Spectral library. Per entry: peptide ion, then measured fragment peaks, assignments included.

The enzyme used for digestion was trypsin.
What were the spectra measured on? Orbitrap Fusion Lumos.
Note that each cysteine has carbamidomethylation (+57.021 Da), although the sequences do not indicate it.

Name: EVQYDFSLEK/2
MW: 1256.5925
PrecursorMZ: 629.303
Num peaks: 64
101.071 415 immonium Q
102.055 67 a1
120.081 168 immonium F
129.066 54
129.102 114 y1-H2O
130.086 101 y1-NH3
136.076 103 immonium Y
145.061 50
147.113 229 y1
156.102 46
173.128 35
183.112 796
187.144 39
201.123 999 a2
211.107 314 b2-H2O
228.134 107 internal VQ
229.117 126 b2
235.107 60 internal FS
238.118 42
240.134 63
243.133 33 internal LE
247.107 205
248.160 39
258.145 195 y2-H2O
260.087 108
264.133 80
275.102 100
276.155 238 y2
279.097 47 internal YD
311.173 54
321.155 147
330.172 55
332.124 78 internal DFS-H2O
339.165 511 b3-H2O
350.134 64 internal DFS
357.175 88 b3
363.185 35
389.149 51
389.239 209 y3
390.129 156
407.155 83 internal QYD
445.208 85
476.272 499 y4
492.230 63
495.186 59
509.203 36
513.198 55 internal YDFS
537.197 55
592.259 39
605.323 57 y5-H2O
606.219 108
623.339 535 y5
624.229 77
719.305 35
738.366 719 y6
837.423 38
865.372 67
883.406 56
901.429 961 y7
994.450 33
1011.476 561 y8-H2O
1012.460 465 y8-NH3
1029.486 381 y8
1399.723 103
Chance of being right: 0.99

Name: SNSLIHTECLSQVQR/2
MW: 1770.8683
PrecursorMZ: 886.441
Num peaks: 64
110.071 159 immonium H
175.119 81 y1
201.123 21 internal SL
202.082 148 b2
223.155 17 internal IH-CO
239.113 49 internal HT
251.150 42 internal IH
261.119 19 a3
271.103 238 b3-H2O
286.151 23 y2-NH3
289.114 253 b3
303.177 34 y2
315.166 16 internal NSL
339.166 17
356.193 54 internal QVQ
357.176 32
366.176 26
374.203 66 a4
384.186 232 b4-H2O
402.196 117 b4
402.247 20 y3
480.240 14
487.286 20 a5
497.270 17 b5-H2O
515.190 20
515.282 29 b5
530.306 24 y4
607.314 16
617.335 90 y5
624.344 36 a6
634.327 15 b6-H2O
641.276 15
652.342 56 b6
730.419 48 y6
753.386 21 b7
754.376 16
786.406 18
800.389 20
851.354 17
864.422 17 b8-H2O
890.450 180 y7
908.370 63
955.438 16
1001.478 29 y8-H2O
1019.491 282 y8
1042.463 19 b9
1069.560 20
1076.515 25
1102.541 32
1103.519 19 y9-NH3
1120.539 670 y9
1130.531 30
1152.485 79
1155.542 26 b10
1209.501 16
1213.578 23
1239.588 345 y10-H2O
1257.598 999 y10
1352.645 44
1352.668 45 y11-H2O
1370.682 45 y11
1371.698 54
1753.869 144
1771.878 303 precursor
Chance of being right: 0.99

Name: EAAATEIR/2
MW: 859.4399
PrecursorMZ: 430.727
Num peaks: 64
102.055 86 a1
110.060 19
115.086 124 internal AA-CO
117.066 37
126.055 40
127.086 19
129.102 28
130.086 48
143.081 93 internal AA
145.061 18
145.097 31
147.113 80
155.081 306
156.113 18
158.092 54 y1-NH3
159.091 68
171.076 56
173.092 400 a2
175.119 250 y1
181.061 59
183.076 197 b2-H2O
199.071 38
201.087 143 b2
213.087 22 internal TE-H2O
226.118 165
231.097 62 internal TE
244.129 29 a3
250.645 26 y4-H2O^2+
254.113 177 b3-H2O
271.176 114 y2-NH3
272.124 43 b3
284.122 28 internal ATE-H2O
288.202 625 y2
297.155 59
302.132 32 internal ATE
323.154 22
325.150 28 b4-H2O
333.192 74
355.161 32
373.173 29 internal AATE
382.210 23
399.235 41 y3-H2O
400.219 23 y3-NH3
404.229 55
408.188 33
417.245 327 y3
426.199 24 b5-H2O
440.140 34
474.267 34
483.252 16
500.282 35 y4-H2O
501.266 37 y4-NH3
518.292 999 y4
528.277 99
571.318 307 y5-H2O
589.330 792 y5
599.314 36
606.289 28
642.356 182 y6-H2O
643.347 30
660.366 752 y6
663.309 45
731.405 94 y7
824.427 19
Chance of being right: 0.99

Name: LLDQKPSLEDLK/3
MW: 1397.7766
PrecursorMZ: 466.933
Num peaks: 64
101.071 40 immonium Q
110.071 15
120.081 17
129.102 428 y1-H2O
130.086 68 y1-NH3
133.061 75
136.075 54
147.113 146 y1
173.128 13 internal SL-CO
185.092 20 internal PS
199.180 370 a2
201.123 34 internal SL
222.123 19
226.083 20
227.066 42
227.175 68 b2
229.117 35 internal LD
239.150 96
240.133 136
242.185 25 y2-H2O
244.092 105 internal DQ
246.145 13
260.197 289 y2
278.113 21
280.165 15 internal PSL-H2O
295.139 15
298.175 12 internal PSL
320.123 13
337.151 58
355.159 31
357.176 35 internal LDQ
358.164 17
372.188 16 internal DQK
375.223 65 y3
427.220 59 internal PSLE
450.233 14
485.274 14 internal LDQK
496.239 30
504.266 41 y4
520.293 48 y9-H2O^2+
524.235 40
542.245 205 internal PSLED
617.355 24 y5
627.335 36
655.330 45 internal PSLEDL
670.340 58
704.382 81 y6
719.385 21
719.393 30
780.382 15
781.372 28
783.424 87 y7-H2O
798.398 34
801.434 999 y7
911.501 27
913.422 63
929.528 187 y8
1026.510 48
1040.561 91 y9-NH3
1057.588 29 y9
1155.594 19 y10-NH3
1172.615 126 y10
1268.676 18 y11-NH3
1285.702 103 y11
Chance of being right: 0.99